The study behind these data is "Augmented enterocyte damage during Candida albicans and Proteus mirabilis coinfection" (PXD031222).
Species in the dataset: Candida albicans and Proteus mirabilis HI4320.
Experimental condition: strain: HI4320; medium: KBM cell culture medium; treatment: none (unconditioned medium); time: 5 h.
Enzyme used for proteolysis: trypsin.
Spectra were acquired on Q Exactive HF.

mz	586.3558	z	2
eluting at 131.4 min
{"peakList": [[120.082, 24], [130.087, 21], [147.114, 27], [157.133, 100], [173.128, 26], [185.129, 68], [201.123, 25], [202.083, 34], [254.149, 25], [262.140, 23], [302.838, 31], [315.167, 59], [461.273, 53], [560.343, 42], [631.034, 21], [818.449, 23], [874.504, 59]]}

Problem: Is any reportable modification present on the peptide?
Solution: No reportable modification.

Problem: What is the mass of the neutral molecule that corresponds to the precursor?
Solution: 1170.697 Da; that is (m/z − 1.00728) times 2.

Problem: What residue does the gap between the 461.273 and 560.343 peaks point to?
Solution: Difference 99.070, in line with valine (V) (residue mass 99.068).

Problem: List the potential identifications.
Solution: LAISNLVNSLK
Confidence in the match: 99%
Could also be: none close

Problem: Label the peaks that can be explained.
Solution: 147.11 = y1; 461.27 = y4; 560.34 = y5; 874.50 = y8; 185.13 = b2; 130.09 = y1-NH3; 157.13 = a2; 173.13 = int. IS-CO; 201.12 = int. IS; 202.08 = int. SN; 315.17 = int. ISN

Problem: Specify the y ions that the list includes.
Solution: y1, y4, y5 and y8.

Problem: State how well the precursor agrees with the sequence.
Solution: The calculated value is m/z 586.3559, and the resulting error is -0.2 ppm.

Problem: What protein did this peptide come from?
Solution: Putative IS element transposase (PMI3505, B4F2R9, Proteus mirabilis), residues 96 to 106; number of other genes with the same peptide: 12.

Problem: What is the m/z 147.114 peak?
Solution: That's y1 at m/z 147.114, in other words the last residue (K), charge 1+.